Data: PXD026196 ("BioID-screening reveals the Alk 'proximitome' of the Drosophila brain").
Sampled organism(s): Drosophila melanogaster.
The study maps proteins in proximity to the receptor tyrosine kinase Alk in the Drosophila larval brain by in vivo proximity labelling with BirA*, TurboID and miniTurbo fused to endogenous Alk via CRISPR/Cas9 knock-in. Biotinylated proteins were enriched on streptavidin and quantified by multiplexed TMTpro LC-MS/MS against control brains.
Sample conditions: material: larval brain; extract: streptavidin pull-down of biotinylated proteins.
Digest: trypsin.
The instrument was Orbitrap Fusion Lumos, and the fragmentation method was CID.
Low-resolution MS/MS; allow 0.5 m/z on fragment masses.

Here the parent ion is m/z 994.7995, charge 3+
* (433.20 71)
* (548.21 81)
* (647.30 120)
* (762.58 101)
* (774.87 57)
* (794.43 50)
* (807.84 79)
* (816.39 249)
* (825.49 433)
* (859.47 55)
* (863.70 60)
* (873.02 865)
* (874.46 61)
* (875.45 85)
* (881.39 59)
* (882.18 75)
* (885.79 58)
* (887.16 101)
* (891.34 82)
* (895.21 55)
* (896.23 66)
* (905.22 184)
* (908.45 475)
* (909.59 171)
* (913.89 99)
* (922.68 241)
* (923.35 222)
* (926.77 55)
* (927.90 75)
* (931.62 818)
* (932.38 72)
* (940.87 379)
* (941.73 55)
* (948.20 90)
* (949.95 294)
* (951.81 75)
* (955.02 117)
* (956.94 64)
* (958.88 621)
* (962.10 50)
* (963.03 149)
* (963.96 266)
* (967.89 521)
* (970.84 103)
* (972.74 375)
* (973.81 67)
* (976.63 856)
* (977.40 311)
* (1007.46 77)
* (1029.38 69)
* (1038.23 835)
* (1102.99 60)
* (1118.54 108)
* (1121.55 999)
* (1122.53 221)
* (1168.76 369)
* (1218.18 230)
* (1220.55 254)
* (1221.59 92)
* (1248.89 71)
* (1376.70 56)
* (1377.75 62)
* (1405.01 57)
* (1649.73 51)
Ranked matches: {"(tmtpro)-DQDVLNEEEGDTLVNVNM(ox)VDEER": "99%"}
PTMs: a TMTpro tag on the N-terminus and oxidation on M18 | Mass error: +1.1 ppm | Matched intensity: 56% | Measured neutral mass: 2981.377 Da | Order not fixed by the main ion series: D1-V4, N6-E7, G10-D11
Peak annotations:
433.20,y3
548.21,y4
647.30,y5
762.58,b4
774.87,b11(2+)
794.43,y6
816.39,b12-18(2+)
825.49,b12(2+)
859.47,y15-18(2+)
873.02,b13-18(2+)
875.45,b5
882.18,b13(2+)
891.34,y7-17
908.45,y7
909.59,y7 13C
922.68,b14-18(2+)
931.62,b14(2+)
1007.46,y8
1038.23,b16(2+)
1118.54,b7
1121.55,y9
1122.53,y9 13C
1168.76,b18(2+)
1218.18,y21(2+) or b19(2+)
1220.55,y10
1221.59,y10 13C
1376.70,b9
1405.01,b22(2+)
1649.73,b12